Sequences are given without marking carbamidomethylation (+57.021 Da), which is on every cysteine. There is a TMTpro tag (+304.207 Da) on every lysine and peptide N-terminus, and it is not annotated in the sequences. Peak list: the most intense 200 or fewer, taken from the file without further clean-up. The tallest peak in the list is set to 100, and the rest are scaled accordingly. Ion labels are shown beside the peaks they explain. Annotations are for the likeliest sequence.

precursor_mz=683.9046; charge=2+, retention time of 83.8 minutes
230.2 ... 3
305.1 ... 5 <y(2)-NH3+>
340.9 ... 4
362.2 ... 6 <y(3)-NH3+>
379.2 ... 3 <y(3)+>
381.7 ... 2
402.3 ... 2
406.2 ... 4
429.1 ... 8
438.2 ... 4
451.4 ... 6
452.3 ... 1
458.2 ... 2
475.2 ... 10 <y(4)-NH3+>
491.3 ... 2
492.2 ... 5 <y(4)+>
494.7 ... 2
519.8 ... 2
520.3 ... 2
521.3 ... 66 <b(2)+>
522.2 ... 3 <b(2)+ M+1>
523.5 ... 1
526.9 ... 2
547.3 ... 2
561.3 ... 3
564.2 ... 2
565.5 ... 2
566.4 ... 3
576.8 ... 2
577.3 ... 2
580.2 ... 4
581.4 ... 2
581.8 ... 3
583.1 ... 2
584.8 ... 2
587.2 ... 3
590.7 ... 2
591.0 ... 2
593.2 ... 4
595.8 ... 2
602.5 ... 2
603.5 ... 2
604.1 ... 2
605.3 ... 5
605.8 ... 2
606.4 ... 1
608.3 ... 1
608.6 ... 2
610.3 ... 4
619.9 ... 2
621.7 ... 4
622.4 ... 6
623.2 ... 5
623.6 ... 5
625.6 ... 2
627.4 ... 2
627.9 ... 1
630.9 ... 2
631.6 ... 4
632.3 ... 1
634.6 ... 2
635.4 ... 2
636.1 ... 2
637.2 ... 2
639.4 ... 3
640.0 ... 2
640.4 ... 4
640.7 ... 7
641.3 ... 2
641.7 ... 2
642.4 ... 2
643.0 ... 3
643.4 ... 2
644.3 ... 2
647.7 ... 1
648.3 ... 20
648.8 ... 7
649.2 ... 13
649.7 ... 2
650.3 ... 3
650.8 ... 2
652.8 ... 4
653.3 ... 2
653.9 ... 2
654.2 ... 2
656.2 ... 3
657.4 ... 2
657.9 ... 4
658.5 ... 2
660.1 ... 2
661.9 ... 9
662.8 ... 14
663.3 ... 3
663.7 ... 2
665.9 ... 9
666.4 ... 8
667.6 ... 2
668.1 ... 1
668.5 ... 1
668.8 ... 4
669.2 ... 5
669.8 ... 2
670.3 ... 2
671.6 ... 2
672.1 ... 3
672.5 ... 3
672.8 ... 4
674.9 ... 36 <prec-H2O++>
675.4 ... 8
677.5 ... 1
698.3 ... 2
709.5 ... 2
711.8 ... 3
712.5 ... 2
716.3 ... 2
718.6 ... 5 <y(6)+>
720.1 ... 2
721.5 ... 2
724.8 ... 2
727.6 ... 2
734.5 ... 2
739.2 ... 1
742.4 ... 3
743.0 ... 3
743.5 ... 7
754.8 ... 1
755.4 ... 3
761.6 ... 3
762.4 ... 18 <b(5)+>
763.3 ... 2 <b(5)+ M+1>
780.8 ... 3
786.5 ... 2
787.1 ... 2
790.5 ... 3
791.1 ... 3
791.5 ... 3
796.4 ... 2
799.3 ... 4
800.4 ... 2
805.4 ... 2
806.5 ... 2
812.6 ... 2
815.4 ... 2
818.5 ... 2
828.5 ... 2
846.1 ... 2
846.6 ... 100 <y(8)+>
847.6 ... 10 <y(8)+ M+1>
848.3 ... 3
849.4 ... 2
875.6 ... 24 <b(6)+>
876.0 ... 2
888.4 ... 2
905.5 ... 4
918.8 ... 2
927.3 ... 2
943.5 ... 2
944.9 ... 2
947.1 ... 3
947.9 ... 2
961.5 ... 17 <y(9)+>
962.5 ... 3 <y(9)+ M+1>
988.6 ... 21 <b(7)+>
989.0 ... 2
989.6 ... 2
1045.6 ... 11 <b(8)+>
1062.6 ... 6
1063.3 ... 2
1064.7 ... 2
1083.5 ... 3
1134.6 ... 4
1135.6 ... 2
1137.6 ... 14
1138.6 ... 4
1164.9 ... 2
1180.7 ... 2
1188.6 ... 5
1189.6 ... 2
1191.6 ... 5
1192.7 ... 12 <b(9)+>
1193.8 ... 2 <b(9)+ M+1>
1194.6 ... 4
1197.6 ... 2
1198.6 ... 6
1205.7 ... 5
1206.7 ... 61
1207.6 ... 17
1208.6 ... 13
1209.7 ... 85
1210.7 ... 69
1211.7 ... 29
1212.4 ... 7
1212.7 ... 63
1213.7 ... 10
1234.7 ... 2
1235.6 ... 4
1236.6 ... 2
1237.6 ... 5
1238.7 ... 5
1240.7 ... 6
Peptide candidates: {"TDGALILGFR": "very high, 99%"}
PTMs: only the fixed ones | Elemental formula: C56[13C]7H104N14[15N]2O17 | Monoisotopic mass: 1365.7941 Da | Source protein: SD-repeat containing protein B domain-containing protein (KY5_0206c, A0A291Q152) | Taxon: Streptomyces formicae | Observed mass: 1365.795 Da | Residues whose order the peaks leave open: G3-A4

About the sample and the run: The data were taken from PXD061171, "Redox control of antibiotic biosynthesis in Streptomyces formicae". Species: Streptomyces formicae. Digested with trypsin. For these measurements the instrument was Orbitrap Eclipse and fragmentation was done by CID. MS2 resolution: low (0.5 m/z tolerance).